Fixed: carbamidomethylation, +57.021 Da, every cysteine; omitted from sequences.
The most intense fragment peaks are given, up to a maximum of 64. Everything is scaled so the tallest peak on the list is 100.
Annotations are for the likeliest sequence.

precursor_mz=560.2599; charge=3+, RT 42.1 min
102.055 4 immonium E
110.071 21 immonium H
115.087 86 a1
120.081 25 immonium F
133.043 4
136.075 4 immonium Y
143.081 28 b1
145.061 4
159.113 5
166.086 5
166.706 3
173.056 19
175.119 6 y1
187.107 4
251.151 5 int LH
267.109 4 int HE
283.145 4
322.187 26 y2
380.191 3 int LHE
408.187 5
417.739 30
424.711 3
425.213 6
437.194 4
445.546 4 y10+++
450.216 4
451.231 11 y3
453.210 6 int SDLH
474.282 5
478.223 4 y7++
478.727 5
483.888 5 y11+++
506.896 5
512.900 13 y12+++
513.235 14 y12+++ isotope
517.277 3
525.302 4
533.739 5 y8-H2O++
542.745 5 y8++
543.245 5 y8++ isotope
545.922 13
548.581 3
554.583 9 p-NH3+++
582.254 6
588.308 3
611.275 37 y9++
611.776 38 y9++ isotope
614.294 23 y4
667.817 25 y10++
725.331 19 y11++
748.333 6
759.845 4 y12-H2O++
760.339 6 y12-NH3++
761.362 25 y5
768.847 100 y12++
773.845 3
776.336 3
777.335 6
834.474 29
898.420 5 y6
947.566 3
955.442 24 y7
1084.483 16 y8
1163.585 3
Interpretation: (+43.01)-VSDLHEGHFYEFR
Assignment confidence: near certain
Error: +2.6 ppm
Intensity explained: 75%
Bond coverage: 12 of 12
Protein: Myomesin-3 (MYOM3, Q5VTT5)
Organism: Homo sapiens
Precursor neutral mass: 1677.758 Da

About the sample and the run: Biological source: Homo sapiens. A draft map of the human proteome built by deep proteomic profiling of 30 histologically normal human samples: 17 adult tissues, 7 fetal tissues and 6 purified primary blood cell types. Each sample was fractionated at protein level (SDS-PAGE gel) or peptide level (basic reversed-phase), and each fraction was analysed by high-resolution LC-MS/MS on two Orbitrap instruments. Recorded for this sample: clinical group: histologically normal; time: adult; material: heart; extract: basic reversed-phase peptide fractionation; method: basic reversed-phase fractionation, LTQ Orbitrap Velos; fraction: 02. Enzymatic digestion was performed using trypsin. Precursor fragmentation: HCD.